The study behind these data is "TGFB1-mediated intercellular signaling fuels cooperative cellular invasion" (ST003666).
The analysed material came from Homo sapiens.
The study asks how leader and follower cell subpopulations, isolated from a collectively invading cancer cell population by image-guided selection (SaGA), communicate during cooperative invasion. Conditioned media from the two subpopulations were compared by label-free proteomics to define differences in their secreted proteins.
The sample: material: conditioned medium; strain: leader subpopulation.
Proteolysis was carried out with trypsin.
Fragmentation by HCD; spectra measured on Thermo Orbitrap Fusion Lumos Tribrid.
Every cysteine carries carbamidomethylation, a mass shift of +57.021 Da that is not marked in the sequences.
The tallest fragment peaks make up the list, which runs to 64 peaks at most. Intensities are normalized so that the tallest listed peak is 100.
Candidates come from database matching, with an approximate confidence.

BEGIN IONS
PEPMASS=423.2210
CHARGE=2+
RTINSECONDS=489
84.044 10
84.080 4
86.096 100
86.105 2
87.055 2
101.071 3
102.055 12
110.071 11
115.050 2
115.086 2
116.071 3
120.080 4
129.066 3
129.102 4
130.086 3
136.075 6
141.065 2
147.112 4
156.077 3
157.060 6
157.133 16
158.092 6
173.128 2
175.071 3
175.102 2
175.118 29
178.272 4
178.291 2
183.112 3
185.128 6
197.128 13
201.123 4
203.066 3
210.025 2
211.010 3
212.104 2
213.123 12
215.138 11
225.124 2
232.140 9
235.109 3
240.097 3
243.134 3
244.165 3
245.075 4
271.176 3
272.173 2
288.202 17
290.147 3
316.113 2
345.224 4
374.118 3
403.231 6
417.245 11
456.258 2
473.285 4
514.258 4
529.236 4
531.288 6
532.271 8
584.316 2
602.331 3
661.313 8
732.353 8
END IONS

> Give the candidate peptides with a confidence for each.
LAEDELR (confidence 99%)

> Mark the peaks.
m/z 175.118: y1
m/z 288.202: y2
m/z 417.245: y3
m/z 532.271: y4
m/z 661.313: y5
m/z 732.353: y6
m/z 185.128: b2
m/z 158.092: y1-NH3
m/z 271.176: y2-NH3
m/z 514.258: y4-H2O
m/z 157.133: a2
m/z 215.138: EL-CO internal
m/z 225.124: EL-H2O internal
m/z 243.134: EL internal
m/z 245.075: ED internal
m/z 316.113: AED internal
m/z 374.118: EDE internal
m/z 84.044: imm. E-H2O
m/z 86.096: imm. L/I
m/z 102.055: imm. E